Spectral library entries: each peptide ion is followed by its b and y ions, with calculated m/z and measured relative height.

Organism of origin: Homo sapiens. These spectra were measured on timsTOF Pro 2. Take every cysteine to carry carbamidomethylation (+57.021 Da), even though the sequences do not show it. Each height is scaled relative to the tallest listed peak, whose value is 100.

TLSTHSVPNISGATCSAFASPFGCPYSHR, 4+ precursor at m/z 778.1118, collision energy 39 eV
{302.171, 4%} b3
{399.210, 35%} y3
{410.182, 39%} y6 2+
{412.219, 74%} b8 2+
{469.241, 35%} b9 2+
{512.227, 34%} y8 2+
{525.783, 32%} b10 2+
{540.278, 32%} b5
{560.753, 39%} y9 2+
{562.273, 45%} y4
{569.299, 38%} b11 2+
{597.809, 54%} b12 2+
{604.269, 49%} y10 2+
{627.310, 56%} b6
{633.328, 48%} b13 2+
{639.788, 63%} y11 2+
{659.326, 29%} y5
{713.322, 41%} y12 2+
{726.378, 100%} b7
{748.841, 43%} y13 2+
{763.867, 47%} b15 2+
{792.357, 26%} y14 2+
{819.357, 27%} y6
{823.431, 56%} b8
{872.372, 26%} y15 2+
{876.378, 57%} y7
{922.896, 26%} y16 2+
{937.474, 43%} b9
{958.414, 62%} y17 2+
{986.925, 49%} y18 2+
{1023.447, 52%} y8
{1030.441, 37%} y19 2+
{1050.558, 45%} b10
{1120.499, 20%} y9
{1137.590, 19%} b11
{1144.005, 24%} y21 2+
{1192.531, 49%} y22 2+
{1194.611, 38%} b12
{1207.531, 28%} y10
{1242.065, 48%} y23 2+
{1278.568, 28%} y11
{1366.696, 32%} b14
{1404.635, 12%} y26 2+
{1425.637, 11%} y12
{1583.706, 29%} y14

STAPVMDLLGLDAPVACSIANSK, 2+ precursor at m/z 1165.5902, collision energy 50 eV
{456.245, 58%} b5
{702.313, 62%} b7
{815.397, 46%} b8
{850.409, 26%} y8
{928.481, 71%} b9
{985.502, 65%} b10
{1046.530, 55%} y10
{1098.586, 100%} b11
{1117.567, 17%} y11
{1232.594, 8%} y12
{1284.650, 15%} b13

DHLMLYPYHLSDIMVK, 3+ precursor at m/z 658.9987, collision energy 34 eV
{246.181, 42%} y2
{253.093, 56%} b2
{366.177, 43%} b3
{435.713, 21%} b7 2+
{471.758, 38%} y8 2+
{490.306, 33%} y4
{497.218, 69%} b4
{585.774, 100%} b9 2+
{601.816, 63%} y10 2+
{610.302, 65%} b5
{642.316, 54%} b10 2+
{683.347, 38%} y11 2+
{685.832, 59%} b11 2+
{692.365, 36%} y6
{739.889, 53%} y12 2+
{743.345, 52%} b12 2+
{773.365, 60%} b6
{799.887, 51%} b13 2+
{805.409, 63%} y13 2+
{805.449, 36%} y7
{861.952, 44%} y14 2+
{865.407, 49%} b14 2+
{914.942, 28%} b15 2+
{930.481, 12%} y15 2+
{942.508, 18%} y8
{1033.481, 26%} b8
{1105.571, 20%} y9
{1202.624, 54%} y10
{1485.683, 24%} b12

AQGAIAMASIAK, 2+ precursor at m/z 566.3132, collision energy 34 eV
{328.162, 54%} b4
{331.234, 79%} y3
{418.266, 58%} y4
{620.344, 54%} y6
{691.381, 100%} y7
{932.523, 38%} y10

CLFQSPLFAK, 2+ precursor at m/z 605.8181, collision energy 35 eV
{274.122, 28%} b2
{365.218, 25%} y3
{421.190, 16%} b3
{575.355, 100%} y5
{662.387, 28%} y6
{790.446, 42%} y7
{937.514, 33%} y8
{993.486, 32%} b8
{1050.598, 19%} y9

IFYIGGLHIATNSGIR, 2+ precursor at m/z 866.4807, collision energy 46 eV
{261.160, 66%} b2
{288.203, 28%} y2
{424.223, 100%} b3
{432.257, 52%} y4
{594.329, 5%} b5
{647.347, 60%} y6
{651.350, 35%} b6
{718.384, 38%} y7
{831.468, 38%} y8
{901.493, 24%} b8
{968.527, 48%} y9
{1014.577, 57%} b9
{1081.611, 36%} y10
{1085.614, 41%} b10
{1138.633, 47%} y11
{1186.662, 34%} b11
{1195.654, 34%} y12
{1300.705, 23%} b12

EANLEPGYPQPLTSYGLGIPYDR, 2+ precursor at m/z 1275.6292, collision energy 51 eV
{428.214, 77%} b4
{550.262, 68%} y4
{557.257, 75%} b5
{720.367, 100%} y6
{874.394, 69%} b8
{890.473, 54%} y8
{1241.616, 33%} y11
{1676.864, 46%} y15

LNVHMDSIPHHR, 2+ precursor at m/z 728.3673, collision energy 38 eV
{312.178, 90%} y2
{464.262, 92%} b4
{546.290, 72%} y4
{595.302, 100%} b5
{659.374, 86%} y5
{710.329, 55%} b6
{746.406, 60%} y6
{797.361, 86%} b7
{861.433, 59%} y7
{910.445, 44%} b8
{992.473, 45%} y8
{1007.498, 8%} b9
{1129.532, 50%} y9

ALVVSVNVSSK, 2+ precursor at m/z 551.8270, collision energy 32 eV
{321.177, 98%} y3
{383.265, 79%} b4
{534.288, 64%} y5
{720.389, 55%} y7
{819.457, 100%} y8
{869.509, 74%} b9
{918.525, 37%} y9

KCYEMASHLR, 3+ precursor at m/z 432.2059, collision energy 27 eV
{288.203, 42%} y2
{292.169, 100%} y5 2+
{425.262, 50%} y3
{452.196, 49%} b3
{512.294, 14%} y4
{581.239, 87%} b4
{583.331, 43%} y5
{583.758, 51%} y9 2+
{712.279, 93%} b5
{714.372, 29%} y6
{783.316, 87%} b6
{843.414, 19%} y7
{870.348, 54%} b7
{1006.477, 19%} y8